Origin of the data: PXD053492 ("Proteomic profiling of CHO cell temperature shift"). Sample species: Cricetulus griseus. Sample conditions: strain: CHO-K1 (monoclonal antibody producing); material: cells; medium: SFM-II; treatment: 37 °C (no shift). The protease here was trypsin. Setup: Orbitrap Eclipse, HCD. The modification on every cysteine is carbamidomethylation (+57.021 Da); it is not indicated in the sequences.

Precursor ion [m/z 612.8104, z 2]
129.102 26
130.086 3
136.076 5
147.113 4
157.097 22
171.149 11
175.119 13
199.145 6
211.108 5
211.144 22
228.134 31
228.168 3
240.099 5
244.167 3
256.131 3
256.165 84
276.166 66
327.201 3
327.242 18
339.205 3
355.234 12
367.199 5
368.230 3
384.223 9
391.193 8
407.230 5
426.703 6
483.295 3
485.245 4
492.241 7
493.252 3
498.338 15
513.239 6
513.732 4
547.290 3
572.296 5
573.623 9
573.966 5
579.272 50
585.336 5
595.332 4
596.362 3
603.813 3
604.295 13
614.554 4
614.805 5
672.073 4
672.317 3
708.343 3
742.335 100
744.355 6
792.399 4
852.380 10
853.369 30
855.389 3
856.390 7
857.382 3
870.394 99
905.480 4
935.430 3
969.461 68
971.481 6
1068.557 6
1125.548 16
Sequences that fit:
#1 VGVVQYSTDTR (confident, 99%)
Mods: none
Chemical formula: C52H85N15O19
Error: -6.8 ppm
Backbone bonds with an ion: 10 of 10
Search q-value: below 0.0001
Neutral mass: 1223.606 Da
Fragment annotation: y1 (175.119); y2 (276.166); y3 (391.193); y4 (492.241); y5 (579.272); y6 (742.335); y7 (870.394); y8 (969.461); y10 (1125.548); b2 (157.097); b3 (256.165); b4 (355.234); b5 (483.295); y7-H2O (852.380); y7-NH3 (853.369); a2 (129.102); a3 (228.168); precursor-H2O^2 (603.813); precursor-NH3^2 (604.295); internal VV-CO (171.149); internal VV (199.145); internal VQ (228.134); internal VVQ (327.201); internal GVVQ (384.223); imm(Y) (136.076)